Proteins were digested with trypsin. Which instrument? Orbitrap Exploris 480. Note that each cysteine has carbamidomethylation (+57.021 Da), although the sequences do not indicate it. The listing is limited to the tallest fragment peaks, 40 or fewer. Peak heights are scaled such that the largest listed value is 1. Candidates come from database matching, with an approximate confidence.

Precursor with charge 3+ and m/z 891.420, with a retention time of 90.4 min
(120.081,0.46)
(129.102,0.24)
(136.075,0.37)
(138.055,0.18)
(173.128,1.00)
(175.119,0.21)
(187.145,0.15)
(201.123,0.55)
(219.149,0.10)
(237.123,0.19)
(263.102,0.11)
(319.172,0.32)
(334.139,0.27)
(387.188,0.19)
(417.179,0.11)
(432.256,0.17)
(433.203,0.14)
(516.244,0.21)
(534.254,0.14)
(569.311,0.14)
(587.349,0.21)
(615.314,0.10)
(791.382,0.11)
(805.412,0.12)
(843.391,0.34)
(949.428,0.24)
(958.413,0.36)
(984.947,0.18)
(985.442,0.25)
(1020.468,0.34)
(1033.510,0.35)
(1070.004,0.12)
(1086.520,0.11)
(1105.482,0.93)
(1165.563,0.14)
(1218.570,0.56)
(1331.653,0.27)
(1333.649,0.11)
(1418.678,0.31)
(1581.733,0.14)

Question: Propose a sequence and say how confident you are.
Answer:
1. TVADFVAAGGSDYSLIFDNCHLGSR, very strong

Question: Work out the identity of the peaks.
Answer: immonium F (120.081), immonium Y (136.075), a(2) (173.128), y(1) (175.119), b(2) (201.123), int. DF (263.102), y(3) (319.172), int. ADF (334.139), b(4) (387.188), y(4) (432.256), b(5)-H2O (516.244), b(5) (534.254), y(5) (569.311), b(6)-H2O (615.314), y(13)^2 (791.382), y(7) (843.391), y(17)^2 (949.428), y(8) (958.413), y(18)^2 (984.947), y(18)^2 M+1 (985.442), y(19)^2 (1020.468), y(20)^2 (1070.004), y(9) (1105.482), y(10) (1218.570), y(11) (1331.653), y(12) (1418.678), y(13) (1581.733)

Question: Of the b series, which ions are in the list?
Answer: b2, b4 and b5.